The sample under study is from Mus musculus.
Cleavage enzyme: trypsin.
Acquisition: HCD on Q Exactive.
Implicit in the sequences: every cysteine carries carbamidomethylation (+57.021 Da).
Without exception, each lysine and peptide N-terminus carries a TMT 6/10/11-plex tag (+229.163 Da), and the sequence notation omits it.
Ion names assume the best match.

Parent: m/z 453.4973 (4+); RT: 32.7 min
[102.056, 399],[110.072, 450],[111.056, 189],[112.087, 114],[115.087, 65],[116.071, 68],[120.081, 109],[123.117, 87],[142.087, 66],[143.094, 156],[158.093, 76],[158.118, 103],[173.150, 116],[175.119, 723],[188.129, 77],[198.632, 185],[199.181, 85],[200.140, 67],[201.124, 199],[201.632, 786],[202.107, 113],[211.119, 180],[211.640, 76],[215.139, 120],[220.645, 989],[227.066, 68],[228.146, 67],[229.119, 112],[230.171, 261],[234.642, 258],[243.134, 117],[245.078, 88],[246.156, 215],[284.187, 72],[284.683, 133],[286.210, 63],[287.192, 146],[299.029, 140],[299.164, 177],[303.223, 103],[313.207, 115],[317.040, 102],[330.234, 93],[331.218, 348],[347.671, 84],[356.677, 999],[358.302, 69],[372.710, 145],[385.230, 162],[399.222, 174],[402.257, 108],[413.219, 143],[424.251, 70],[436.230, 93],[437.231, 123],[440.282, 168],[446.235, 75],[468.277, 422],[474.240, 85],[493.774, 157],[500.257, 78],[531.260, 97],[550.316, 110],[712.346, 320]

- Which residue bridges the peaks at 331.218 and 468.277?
  A residue mass of 137.059, that of histidine (H), matches the observed gap of 137.059.

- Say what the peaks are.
  175.12 = y1, 402.26 = y3, 201.63 = y3++, 372.71 = y6++, 437.23 = y7++, 493.77 = y8++, 550.32 = y9++, 331.22 = b1, 468.28 = b2, 234.64 = b2++, 299.16 = b3++, 712.35 = b4, 356.68 = b4++, 413.22 = b5++, 158.09 = y1-NH3, 313.21 = y2-H2O, 385.23 = y3-NH3, 500.26 = y4-NH3, 347.67 = b4-H2O++, 303.22 = a1, 440.28 = a2, 201.12 = DI-CO internal, 215.14 = LE-CO internal, 227.07 = ED-H2O internal, 228.15 = AR internal, 229.12 = DI internal, 243.13 = LE internal, 245.08 = ED internal, 102.06 = imm E, 110.07 = imm H, 112.09 = imm R-NH3, 230.17 = cleaved tag

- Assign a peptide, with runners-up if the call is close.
  THEDILENLDARR
How sure: 90%
Alternative assignments: THEDILENLDRAR (confidence 5%)
The order of two neighbouring residues is in doubt.

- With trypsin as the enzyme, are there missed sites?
  1 in total, after R12.

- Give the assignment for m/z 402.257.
  m/z 402.257, ion y3, the last 3 residues (ARR), charge 1+.

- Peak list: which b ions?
  b1, b2, b3, b4 and b5.

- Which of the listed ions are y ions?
  y1, y3, y6, y7, y8 and y9.